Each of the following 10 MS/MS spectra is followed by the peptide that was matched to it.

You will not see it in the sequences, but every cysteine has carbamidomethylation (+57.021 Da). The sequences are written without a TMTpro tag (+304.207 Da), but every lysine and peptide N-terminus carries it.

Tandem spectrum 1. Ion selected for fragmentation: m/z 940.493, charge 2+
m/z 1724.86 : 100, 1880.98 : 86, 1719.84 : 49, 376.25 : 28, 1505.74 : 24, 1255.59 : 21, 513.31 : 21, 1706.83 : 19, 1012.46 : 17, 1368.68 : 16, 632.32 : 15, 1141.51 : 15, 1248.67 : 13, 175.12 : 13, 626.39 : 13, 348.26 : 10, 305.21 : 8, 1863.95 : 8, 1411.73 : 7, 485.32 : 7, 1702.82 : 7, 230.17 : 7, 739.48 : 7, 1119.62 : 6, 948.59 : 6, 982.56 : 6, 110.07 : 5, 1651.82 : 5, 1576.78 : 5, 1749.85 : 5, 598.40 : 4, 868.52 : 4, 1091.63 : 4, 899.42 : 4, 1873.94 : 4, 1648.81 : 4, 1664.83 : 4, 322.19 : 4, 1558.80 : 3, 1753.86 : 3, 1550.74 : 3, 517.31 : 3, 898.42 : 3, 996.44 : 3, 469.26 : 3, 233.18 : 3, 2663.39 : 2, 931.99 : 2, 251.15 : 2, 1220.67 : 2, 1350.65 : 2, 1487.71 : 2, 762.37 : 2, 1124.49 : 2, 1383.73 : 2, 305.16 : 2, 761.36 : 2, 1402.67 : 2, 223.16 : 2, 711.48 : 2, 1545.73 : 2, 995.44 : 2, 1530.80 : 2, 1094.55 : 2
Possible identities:
1) AHLIENHEYFFR (99%)
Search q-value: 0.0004; Precursor neutral mass: 1878.971 Da
Matched peaks: {"376.25": "b1", "513.31": "b2", "1012.46": "y7", "632.32": "y4", "1141.51": "y8", "1248.67": "b8", "175.12": "y1", "626.39": "b3", "348.26": "a1", "305.21": "cleaved tag", "1411.73": "b9", "485.32": "a2", "739.48": "b4", "1119.62": "b7", "982.56": "b6", "110.07": "immonium H", "598.40": "a3", "868.52": "b5", "1091.63": "a7", "322.19": "y2", "1558.80": "b10", "898.42": "y6", "469.26": "y3", "931.99": "precursor-NH3²⁺", "1220.67": "a8", "1350.65": "y10-NH3", "1487.71": "y11-NH3", "1383.73": "a9", "305.16": "y2-NH3", "761.36": "y5", "711.48": "a4", "995.44": "y7-NH3", "1530.80": "a10"}

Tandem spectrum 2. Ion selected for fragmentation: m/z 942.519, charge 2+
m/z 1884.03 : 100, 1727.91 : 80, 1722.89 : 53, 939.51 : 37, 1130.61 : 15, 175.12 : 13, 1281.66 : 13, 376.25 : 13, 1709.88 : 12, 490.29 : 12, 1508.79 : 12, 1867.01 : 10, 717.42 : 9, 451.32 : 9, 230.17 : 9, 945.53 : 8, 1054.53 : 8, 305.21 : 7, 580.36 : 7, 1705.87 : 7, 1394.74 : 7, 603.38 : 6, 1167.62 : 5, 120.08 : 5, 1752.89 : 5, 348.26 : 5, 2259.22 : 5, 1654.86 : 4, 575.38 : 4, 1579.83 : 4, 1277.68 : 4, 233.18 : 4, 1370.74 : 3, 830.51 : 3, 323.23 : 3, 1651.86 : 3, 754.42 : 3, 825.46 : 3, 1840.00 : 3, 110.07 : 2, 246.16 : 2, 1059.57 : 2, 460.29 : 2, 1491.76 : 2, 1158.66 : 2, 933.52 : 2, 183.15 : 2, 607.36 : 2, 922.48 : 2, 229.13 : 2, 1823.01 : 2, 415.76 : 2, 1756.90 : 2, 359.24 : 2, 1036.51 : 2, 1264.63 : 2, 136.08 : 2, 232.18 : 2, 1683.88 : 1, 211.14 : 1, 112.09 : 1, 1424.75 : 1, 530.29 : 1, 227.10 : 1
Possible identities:
1) ANINIDNAFFTLAR (99%)
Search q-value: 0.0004; Precursor neutral mass: 1883.023 Da
Matched peaks: {"1884.03": "precursor", "939.51": "y8", "1130.61": "b8", "175.12": "y1", "1281.66": "y11", "376.25": "b1", "490.29": "b2", "1508.79": "y13", "717.42": "b4", "945.53": "b6", "1054.53": "y9", "305.21": "cleaved tag", "1394.74": "y12", "603.38": "b3", "1167.62": "y10", "120.08": "immonium F", "348.26": "a1", "575.38": "a3", "1277.68": "b9", "830.51": "b5", "754.42": "y6", "825.46": "y7", "246.16": "y2", "1059.57": "b7", "460.29": "y4", "1491.76": "y13-NH3", "933.52": "precursor-H2O²⁺", "607.36": "y5", "922.48": "y8-NH3", "229.13": "y2-NH3", "359.24": "y3", "1264.63": "y11-NH3", "112.09": "immonium R-NH3", "1424.75": "b10"}

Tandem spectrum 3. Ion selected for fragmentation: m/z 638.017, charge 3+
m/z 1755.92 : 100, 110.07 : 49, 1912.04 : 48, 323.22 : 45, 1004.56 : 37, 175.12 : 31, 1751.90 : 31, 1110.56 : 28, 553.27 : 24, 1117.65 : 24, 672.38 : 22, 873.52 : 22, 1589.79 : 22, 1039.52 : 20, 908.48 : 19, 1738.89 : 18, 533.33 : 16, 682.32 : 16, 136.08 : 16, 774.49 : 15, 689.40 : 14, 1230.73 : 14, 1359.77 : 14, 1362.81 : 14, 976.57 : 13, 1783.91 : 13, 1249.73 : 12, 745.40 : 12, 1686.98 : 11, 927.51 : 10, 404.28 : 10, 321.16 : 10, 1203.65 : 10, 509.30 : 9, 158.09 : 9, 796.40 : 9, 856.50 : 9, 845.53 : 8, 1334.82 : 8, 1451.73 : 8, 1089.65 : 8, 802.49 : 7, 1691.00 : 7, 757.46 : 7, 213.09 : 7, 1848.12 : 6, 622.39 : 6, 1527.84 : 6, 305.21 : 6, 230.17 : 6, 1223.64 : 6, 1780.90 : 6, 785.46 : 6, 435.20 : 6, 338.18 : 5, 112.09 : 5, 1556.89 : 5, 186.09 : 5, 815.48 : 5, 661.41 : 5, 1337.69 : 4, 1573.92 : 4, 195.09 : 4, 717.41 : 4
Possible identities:
1) RNNIAMILETNYR (99%)
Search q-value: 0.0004; Precursor neutral mass: 1911.029 Da
Matched peaks: {"1912.04": "precursor", "1004.56": "b6", "175.12": "y1", "1110.56": "y9", "553.27": "y4", "1117.65": "b7", "672.38": "b3-NH3", "873.52": "b5", "1039.52": "y8", "908.48": "y7", "682.32": "y5", "136.08": "immonium Y", "774.49": "a4", "689.40": "b3", "1230.73": "b8", "1359.77": "b9", "976.57": "a6", "321.16": "y2-NH3", "158.09": "y1-NH3", "856.50": "b5-NH3", "845.53": "a5", "1451.73": "y12", "1089.65": "a7", "802.49": "b4", "305.21": "cleaved tag", "1223.64": "y10", "785.46": "b4-NH3", "435.20": "y3-NH3", "338.18": "y2", "112.09": "immonium R-NH3", "661.41": "a3", "1337.69": "y11"}

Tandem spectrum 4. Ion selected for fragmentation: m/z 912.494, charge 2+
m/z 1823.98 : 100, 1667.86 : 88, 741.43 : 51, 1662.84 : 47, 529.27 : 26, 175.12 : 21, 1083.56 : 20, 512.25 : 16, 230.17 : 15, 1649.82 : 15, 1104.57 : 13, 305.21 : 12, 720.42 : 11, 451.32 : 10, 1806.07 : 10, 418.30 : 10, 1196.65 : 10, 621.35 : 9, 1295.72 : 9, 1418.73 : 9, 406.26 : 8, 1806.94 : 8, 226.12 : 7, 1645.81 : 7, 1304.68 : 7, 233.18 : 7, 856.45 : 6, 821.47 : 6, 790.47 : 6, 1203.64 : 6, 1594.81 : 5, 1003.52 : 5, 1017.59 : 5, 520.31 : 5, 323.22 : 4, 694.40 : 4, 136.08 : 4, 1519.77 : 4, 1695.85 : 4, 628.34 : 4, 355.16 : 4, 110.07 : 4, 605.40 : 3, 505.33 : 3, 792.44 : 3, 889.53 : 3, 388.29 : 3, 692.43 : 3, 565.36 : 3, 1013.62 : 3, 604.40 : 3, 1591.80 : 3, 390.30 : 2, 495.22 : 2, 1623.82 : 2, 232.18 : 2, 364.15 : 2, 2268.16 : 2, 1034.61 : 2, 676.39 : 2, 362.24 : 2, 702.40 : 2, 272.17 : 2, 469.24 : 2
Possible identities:
1) TNTVTFDLVPQER (99%)
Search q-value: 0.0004; Precursor neutral mass: 1822.973 Da
Matched peaks: {"1823.98": "precursor", "741.43": "y6", "529.27": "y4", "175.12": "y1", "1083.56": "b7", "512.25": "y4-NH3", "1104.57": "y9", "305.21": "cleaved tag", "720.42": "b4", "1196.65": "b8", "621.35": "b3", "1295.72": "b9", "1418.73": "y12", "406.26": "b1", "1304.68": "y11", "856.45": "y7", "821.47": "b5", "1203.64": "y10", "1003.52": "y8", "520.31": "b2", "628.34": "y5", "355.16": "internal PQE", "692.43": "a4", "364.15": "internal TFD"}

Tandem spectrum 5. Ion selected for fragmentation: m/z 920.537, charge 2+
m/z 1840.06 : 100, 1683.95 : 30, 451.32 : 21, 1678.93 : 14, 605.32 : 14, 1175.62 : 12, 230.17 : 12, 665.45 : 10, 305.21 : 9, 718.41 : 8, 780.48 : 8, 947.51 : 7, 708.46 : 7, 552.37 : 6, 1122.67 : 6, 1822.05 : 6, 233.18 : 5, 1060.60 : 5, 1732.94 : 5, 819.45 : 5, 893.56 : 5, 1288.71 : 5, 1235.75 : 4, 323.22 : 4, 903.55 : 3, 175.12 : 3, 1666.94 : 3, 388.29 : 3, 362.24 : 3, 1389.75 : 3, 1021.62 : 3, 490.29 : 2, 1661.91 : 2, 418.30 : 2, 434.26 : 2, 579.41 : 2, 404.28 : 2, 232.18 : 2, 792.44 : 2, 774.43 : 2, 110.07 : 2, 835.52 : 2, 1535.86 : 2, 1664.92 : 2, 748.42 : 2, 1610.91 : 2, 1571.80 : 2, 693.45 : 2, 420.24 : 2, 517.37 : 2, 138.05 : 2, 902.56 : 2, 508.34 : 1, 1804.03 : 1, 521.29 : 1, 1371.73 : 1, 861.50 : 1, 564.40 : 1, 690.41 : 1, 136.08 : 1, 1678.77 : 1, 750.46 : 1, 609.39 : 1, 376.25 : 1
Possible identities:
1) GQDITQLDLTK (99%)
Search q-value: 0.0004; Precursor neutral mass: 1839.059 Da
Matched peaks: {"1840.06": "precursor", "451.32": "y1", "605.32": "b3", "1175.62": "b8", "665.45": "y3", "305.21": "cleaved tag", "718.41": "b4", "780.48": "y4", "947.51": "b6", "552.37": "y2", "1122.67": "y7", "1060.60": "b7", "819.45": "b5", "893.56": "y5", "1288.71": "b9", "1235.75": "y8", "362.24": "b1", "1389.75": "b10", "1021.62": "y6", "490.29": "b2", "1371.73": "b10-H2O", "690.41": "a4"}

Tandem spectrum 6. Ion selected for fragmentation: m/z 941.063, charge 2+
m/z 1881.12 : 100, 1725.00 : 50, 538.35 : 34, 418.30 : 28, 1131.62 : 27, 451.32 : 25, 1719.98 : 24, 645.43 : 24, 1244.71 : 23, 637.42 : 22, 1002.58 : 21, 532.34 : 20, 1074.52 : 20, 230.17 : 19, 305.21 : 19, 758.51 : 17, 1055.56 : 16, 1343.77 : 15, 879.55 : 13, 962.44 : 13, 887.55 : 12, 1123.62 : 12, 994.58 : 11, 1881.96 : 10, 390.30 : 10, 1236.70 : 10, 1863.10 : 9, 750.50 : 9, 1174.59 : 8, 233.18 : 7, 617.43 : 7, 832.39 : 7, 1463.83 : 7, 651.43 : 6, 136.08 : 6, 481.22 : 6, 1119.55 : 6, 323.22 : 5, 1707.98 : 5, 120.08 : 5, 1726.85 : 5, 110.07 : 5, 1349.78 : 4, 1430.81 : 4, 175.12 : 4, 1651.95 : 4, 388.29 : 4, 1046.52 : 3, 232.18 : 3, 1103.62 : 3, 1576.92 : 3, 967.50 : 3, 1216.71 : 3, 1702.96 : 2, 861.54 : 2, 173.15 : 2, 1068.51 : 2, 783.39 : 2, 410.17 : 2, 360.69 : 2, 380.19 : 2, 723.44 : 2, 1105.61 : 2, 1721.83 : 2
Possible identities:
1) LNLLEDEIVSK (99%)
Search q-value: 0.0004; Precursor neutral mass: 1880.111 Da
Matched peaks: {"1881.12": "precursor", "538.35": "y2", "418.30": "b1", "1131.62": "b7", "451.32": "y1", "645.43": "b3", "1244.71": "b8", "637.42": "y3", "1002.58": "b6", "532.34": "b2", "305.21": "cleaved tag", "758.51": "b4", "1343.77": "b9", "879.55": "y5", "887.55": "b5", "1123.62": "y7", "994.58": "y6", "390.30": "a1", "1236.70": "y8", "750.50": "y4", "617.43": "a3", "1463.83": "y10", "1349.78": "y9", "1430.81": "b10", "1103.62": "a7", "1216.71": "a8", "861.54": "y5-H2O", "1105.61": "y7-H2O"}

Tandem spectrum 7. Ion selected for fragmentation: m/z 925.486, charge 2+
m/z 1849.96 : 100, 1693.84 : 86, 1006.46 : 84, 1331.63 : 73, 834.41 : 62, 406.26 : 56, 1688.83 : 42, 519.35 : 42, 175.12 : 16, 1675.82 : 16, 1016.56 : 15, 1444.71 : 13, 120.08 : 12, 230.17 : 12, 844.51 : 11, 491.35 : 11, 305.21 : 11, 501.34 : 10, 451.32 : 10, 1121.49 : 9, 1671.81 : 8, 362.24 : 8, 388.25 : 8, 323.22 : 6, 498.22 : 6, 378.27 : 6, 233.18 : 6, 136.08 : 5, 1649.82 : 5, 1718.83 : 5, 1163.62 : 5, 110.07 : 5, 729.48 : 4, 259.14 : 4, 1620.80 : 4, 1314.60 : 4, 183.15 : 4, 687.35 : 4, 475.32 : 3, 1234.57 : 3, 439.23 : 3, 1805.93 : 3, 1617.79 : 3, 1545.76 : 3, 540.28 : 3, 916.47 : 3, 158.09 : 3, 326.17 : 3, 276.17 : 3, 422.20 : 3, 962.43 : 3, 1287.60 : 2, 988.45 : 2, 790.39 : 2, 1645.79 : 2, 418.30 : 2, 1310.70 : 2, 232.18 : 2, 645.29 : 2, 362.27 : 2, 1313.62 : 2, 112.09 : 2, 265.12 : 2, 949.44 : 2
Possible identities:
1) TIPIDGDFFTYTR (99%)
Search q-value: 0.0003; Precursor neutral mass: 1848.957 Da
Matched peaks: {"1849.96": "precursor", "1006.46": "y8", "1331.63": "y11", "834.41": "y6", "406.26": "b1", "519.35": "b2", "175.12": "y1", "1016.56": "b7", "1444.71": "y12", "120.08": "immonium F", "844.51": "b5", "491.35": "a2", "305.21": "cleaved tag", "501.34": "b2-H2O", "1121.49": "y9", "498.22": "internal PIDGD", "378.27": "a1", "136.08": "immonium Y", "1163.62": "b8", "729.48": "b4", "259.14": "y2-NH3", "1314.60": "y11-NH3", "687.35": "y5", "1234.57": "y10", "439.23": "y3", "540.28": "y4", "916.47": "precursor-H2O²⁺", "158.09": "y1-NH3", "326.17": "internal PID", "276.17": "y2", "422.20": "y3-NH3", "988.45": "y8-H2O", "1310.70": "b9", "645.29": "internal PIDGDF", "1313.62": "y11-H2O", "112.09": "immonium R-NH3", "265.12": "internal TY", "949.44": "y7"}

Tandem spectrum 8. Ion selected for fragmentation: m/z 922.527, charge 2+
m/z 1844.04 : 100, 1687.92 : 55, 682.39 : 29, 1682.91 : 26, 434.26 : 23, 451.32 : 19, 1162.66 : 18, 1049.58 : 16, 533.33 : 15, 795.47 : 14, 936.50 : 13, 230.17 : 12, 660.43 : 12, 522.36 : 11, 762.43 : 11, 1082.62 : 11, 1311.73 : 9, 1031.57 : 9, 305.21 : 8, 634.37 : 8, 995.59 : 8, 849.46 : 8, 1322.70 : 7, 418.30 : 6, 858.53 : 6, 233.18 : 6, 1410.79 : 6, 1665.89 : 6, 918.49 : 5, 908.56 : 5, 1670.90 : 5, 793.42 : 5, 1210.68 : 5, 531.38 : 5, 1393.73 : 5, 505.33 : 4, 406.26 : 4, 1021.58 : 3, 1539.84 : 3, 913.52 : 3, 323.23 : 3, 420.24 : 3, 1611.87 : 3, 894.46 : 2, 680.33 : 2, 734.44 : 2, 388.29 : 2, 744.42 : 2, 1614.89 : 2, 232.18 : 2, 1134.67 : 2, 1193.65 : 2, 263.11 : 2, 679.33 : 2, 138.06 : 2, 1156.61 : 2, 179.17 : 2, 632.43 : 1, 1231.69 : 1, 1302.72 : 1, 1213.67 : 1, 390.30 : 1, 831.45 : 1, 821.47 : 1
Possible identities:
1) EVTQSSLICAK (99%)
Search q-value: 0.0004; Precursor neutral mass: 1843.039 Da
Matched peaks: {"1844.04": "precursor", "682.39": "y3", "434.26": "b1", "451.32": "y1", "1162.66": "b8", "1049.58": "b7", "533.33": "b2", "795.47": "y4", "936.50": "b6", "522.36": "y2", "762.43": "b4", "1082.62": "y7", "1311.73": "y9", "1031.57": "b7-H2O", "305.21": "cleaved tag", "634.37": "b3", "995.59": "y6", "849.46": "b5", "1322.70": "b9", "1410.79": "y10", "918.49": "b6-H2O", "908.56": "y5", "1210.68": "y8", "1393.73": "b10", "505.33": "a2", "406.26": "a1", "1021.58": "a7", "913.52": "precursor-H2O²⁺", "734.44": "a4", "744.42": "b4-H2O", "1134.67": "a8", "1193.65": "y8-NH3", "831.45": "b5-H2O", "821.47": "a5"}

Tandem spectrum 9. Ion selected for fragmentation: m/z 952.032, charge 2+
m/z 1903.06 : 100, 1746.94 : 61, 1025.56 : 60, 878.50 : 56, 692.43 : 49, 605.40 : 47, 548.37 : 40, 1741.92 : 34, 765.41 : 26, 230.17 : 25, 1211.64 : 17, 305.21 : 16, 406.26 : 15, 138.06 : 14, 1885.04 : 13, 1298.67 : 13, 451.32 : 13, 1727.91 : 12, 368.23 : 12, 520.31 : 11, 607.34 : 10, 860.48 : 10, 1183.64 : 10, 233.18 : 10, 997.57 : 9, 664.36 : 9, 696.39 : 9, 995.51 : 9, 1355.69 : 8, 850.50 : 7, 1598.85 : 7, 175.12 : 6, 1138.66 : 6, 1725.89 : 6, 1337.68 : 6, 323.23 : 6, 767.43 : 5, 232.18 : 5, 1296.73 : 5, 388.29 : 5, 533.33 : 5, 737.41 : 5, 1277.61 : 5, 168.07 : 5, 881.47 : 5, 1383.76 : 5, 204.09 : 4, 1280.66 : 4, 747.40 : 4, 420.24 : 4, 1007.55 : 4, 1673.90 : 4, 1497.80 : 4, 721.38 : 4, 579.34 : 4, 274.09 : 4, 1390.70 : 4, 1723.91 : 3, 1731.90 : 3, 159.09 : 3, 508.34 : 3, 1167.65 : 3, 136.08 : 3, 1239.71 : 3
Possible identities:
1) TNSGTLFWSGPK (99%)
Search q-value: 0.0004; Precursor neutral mass: 1902.049 Da
Matched peaks: {"1903.06": "precursor", "1025.56": "b7", "878.50": "b6", "692.43": "y4", "605.40": "y3", "548.37": "y2", "765.41": "b5", "1211.64": "b8", "305.21": "cleaved tag", "406.26": "b1", "1298.67": "b9", "451.32": "y1", "520.31": "b2", "607.34": "b3", "860.48": "b6-H2O", "1183.64": "a8", "997.57": "a7", "664.36": "b4", "1355.69": "b10", "850.50": "a6", "1138.66": "y7", "1337.68": "b10-H2O", "1296.73": "y9", "737.41": "a5", "1383.76": "y10", "1280.66": "b9-H2O", "747.40": "b5-H2O", "1007.55": "b7-H2O", "1497.80": "y11", "579.34": "a3", "159.09": "immonium W", "1239.71": "y8"}

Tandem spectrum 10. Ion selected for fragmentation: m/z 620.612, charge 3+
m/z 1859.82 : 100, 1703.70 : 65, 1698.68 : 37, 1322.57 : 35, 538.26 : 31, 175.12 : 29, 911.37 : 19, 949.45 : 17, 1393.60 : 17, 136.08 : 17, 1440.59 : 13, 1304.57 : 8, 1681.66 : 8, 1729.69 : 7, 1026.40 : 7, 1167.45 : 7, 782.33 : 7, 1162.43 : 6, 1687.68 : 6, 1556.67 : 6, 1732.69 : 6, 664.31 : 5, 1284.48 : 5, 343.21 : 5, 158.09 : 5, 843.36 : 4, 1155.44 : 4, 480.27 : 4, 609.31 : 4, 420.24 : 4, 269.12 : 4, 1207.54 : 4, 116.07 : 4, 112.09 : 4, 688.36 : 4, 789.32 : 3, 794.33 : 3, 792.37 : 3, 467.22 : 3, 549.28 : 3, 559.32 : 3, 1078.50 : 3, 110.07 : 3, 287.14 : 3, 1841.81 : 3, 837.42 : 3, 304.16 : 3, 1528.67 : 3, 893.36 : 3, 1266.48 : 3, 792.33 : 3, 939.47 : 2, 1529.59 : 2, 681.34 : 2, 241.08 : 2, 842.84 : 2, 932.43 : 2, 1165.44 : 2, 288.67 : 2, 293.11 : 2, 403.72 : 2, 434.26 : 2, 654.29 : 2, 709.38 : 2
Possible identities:
1) DREEDEEDAYER (99%)
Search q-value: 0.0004; Precursor neutral mass: 1858.814 Da
Matched peaks: {"1859.82": "precursor", "1322.57": "b8", "538.26": "y4", "175.12": "y1", "911.37": "y7", "949.45": "b5", "1393.60": "b9", "136.08": "immonium Y", "1440.59": "y11", "1304.57": "b8-H2O", "1026.40": "y8", "782.33": "y6", "1556.67": "b10", "1284.48": "y10", "158.09": "y1-NH3", "843.36": "b11²⁺", "1155.44": "y9", "420.24": "b1", "1207.54": "b7", "112.09": "immonium R-NH3", "688.36": "b3-NH3", "467.22": "y3", "559.32": "b2-NH3", "1078.50": "b6", "287.14": "y2-NH3", "304.16": "y2", "1528.67": "a10", "893.36": "y7-H2O", "1266.48": "y10-H2O", "932.43": "b5-NH3", "288.67": "b2²⁺", "293.11": "internal YE"}

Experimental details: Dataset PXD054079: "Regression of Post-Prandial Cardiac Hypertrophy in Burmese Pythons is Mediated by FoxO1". Origin (species): Python bivittatus. Protease used: trypsin. Spectrometer: Q Exactive HF-X. Note that fragments of known charge are reported as if singly charged.